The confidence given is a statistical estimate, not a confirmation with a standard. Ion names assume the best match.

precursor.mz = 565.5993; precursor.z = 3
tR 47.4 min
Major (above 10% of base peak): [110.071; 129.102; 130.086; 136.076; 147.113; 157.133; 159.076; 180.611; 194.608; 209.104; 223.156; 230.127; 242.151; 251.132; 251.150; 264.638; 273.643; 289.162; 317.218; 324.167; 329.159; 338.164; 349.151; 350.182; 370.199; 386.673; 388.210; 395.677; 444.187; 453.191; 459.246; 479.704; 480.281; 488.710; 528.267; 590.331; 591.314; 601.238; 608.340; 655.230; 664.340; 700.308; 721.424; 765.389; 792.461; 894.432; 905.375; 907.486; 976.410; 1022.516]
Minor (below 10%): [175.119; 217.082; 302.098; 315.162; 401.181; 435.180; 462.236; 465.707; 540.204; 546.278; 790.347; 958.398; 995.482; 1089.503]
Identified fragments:
110.071 imm. H
175.119 y1
209.104 b2
289.162 y2
401.181 b8++
465.707 b9++
601.238 b6
664.340 y5
700.308 b7
765.389 y6
894.432 y7
995.482 y8
Putative IDs: {"AHGTSM(+15.99)VTETVFENR": "almost certain, 99%"}
Modified residues: oxidation on M6
Calculated monoisotopic mass: 1693.7730 Da
Precursor mass error: +1.8 ppm
Share of listed intensity explained: 14%
Bond coverage: 8 of 14
Protein match: UDP-N-acetylglucosamine 1-carboxyvinyltransferase (murA, A0A857DKA5)
Species: Dehalobacter restrictus
Measured neutral mass: 1693.776 Da
Stretches of unproven order: A1-H2, G3-M6, V11-E13
Likely interfering peptide: HIHASEDDALQYGIK, 3+, precursor 566.28. Ions: y1 147.113, b2 251.150, y3 317.218, b3 388.210, b4 459.246, y4 480.281, b5 546.278, y5 608.340, y6 721.424, b7 790.347, y7 792.461, b8 905.375, y8 907.486, b9 976.410, y9 1022.516, b10 1089.503

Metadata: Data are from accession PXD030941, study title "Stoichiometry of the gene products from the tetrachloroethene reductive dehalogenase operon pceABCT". The sample derives from Dehalobacter restrictus. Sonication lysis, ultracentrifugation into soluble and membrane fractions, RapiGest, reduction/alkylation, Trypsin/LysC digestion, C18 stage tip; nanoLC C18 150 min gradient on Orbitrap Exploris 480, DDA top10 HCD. Proteins were digested with trypsin. Instrument: Orbitrap Exploris 480; fragmentation: HCD.